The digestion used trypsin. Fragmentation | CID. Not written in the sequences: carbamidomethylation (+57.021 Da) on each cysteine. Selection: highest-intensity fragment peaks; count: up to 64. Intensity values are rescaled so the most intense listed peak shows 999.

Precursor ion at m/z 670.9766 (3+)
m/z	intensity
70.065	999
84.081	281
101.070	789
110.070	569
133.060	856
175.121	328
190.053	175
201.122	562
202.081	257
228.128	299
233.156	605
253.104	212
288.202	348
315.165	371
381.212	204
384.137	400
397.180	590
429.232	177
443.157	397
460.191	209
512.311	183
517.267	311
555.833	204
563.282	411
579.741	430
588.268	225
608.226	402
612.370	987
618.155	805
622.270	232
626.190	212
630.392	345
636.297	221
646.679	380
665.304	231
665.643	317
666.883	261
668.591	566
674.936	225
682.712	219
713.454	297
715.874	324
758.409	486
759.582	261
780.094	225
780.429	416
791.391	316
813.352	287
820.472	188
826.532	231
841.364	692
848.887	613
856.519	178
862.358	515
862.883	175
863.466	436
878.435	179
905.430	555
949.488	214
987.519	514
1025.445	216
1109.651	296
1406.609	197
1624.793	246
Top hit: not identified